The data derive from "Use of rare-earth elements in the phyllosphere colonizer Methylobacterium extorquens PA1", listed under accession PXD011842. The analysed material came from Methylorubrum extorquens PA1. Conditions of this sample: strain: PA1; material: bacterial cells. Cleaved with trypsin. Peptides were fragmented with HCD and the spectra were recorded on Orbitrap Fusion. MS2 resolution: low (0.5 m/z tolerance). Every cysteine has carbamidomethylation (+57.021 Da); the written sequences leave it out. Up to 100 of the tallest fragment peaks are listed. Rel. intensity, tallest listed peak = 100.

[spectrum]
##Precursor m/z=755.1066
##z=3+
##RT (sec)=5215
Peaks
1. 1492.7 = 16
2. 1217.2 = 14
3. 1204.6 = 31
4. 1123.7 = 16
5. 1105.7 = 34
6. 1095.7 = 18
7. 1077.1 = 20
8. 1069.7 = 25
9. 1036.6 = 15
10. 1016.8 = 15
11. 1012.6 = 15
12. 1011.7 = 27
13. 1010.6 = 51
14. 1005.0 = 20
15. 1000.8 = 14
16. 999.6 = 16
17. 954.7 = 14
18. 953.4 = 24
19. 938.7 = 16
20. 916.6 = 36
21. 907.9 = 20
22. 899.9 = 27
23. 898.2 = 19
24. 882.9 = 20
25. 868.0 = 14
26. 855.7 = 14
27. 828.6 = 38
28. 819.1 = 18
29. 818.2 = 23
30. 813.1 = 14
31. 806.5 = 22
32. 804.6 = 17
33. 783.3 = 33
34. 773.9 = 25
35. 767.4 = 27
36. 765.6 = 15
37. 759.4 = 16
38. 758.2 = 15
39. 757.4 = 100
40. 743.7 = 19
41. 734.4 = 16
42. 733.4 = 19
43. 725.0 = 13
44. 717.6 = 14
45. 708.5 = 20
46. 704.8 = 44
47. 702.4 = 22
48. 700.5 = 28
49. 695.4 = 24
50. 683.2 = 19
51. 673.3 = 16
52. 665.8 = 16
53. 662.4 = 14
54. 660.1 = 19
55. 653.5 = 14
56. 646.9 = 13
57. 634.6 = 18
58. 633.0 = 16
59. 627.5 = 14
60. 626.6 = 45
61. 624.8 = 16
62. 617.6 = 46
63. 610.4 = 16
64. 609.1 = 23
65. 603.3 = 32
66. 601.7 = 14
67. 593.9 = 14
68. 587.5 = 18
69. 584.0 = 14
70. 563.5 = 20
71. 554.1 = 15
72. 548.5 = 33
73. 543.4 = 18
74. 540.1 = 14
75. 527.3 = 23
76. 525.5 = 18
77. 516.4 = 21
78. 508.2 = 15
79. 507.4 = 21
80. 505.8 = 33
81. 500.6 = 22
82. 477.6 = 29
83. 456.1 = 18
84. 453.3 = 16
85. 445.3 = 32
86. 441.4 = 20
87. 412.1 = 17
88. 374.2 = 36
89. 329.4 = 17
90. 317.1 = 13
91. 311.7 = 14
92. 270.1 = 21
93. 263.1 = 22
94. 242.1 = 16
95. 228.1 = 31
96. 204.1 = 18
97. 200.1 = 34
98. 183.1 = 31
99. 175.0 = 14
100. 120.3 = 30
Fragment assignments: y1 = 175.0, y2-H2O = 228.1, y3 = 317.1, y4 = 374.2, y5 = 445.3, b11²⁺ = 477.6, b12²⁺ = 505.8, y6 = 516.4, b15-H2O²⁺ = 617.6, b15²⁺ = 626.6, b16²⁺ = 683.2, y8 = 700.5, y9 = 757.4, b9-H2O = 765.6, b20²⁺ = 818.2, y10 = 828.6, b12 = 1010.6, b12 iso1 = 1011.7, y13 = 1069.7, b13 = 1123.7
Assignment: RGIGTGAAVGLGIAGLAAGAIAAGAAR
How sure: 99%
Competing matches: none
Modifications: none; Elemental formula: C97H171N33O29; Theoretical neutral mass: 2262.2920 Da; Mass error: +2.6 ppm; Explained intensity: 29%; Protein: Transmembrane protein (BK022_02320, A0A1S1P9T5); Position in protein: 54-80; Taxon: Methylorubrum extorquens; Observed mass: 2262.298 Da